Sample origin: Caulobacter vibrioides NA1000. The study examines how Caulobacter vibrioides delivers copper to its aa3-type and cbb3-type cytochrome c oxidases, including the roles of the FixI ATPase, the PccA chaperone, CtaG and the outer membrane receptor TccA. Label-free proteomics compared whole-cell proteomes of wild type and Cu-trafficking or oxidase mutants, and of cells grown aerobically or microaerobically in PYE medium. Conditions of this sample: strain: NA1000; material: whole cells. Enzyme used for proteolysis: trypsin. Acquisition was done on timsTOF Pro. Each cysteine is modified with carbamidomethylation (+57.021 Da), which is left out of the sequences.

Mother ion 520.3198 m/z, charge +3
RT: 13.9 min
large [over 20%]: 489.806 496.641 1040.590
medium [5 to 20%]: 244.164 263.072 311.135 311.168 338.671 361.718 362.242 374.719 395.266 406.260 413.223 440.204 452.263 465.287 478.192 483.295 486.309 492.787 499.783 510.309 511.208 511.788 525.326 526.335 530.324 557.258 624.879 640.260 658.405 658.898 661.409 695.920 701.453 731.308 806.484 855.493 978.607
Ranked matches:
  APAAAKAPAAKKPAAPK, 0.90
Modifications: none
Error: +1.3 ppm
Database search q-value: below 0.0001
Source protein: ATP synthase subunit beta (atpD, Q9A2V9)
Species: Caulobacter vibrioides
Measured neutral mass: 1557.938 Da
Stretches of unproven order: A5-K6, P8-K12, P13-A15, P16-K17
Fragment matches: 244.164 (y2 +PK) | 483.295 (y5 +PAA) | 978.607 (y10) | 489.806 (y10++) | 525.326 (y11++ +A) | 695.920 (y15++) | 496.641 (y16+++ +P) | 311.168 (b4) | 510.309 (b6 +AK) | 658.405 (b15++) | 530.324 (b12-NH3++)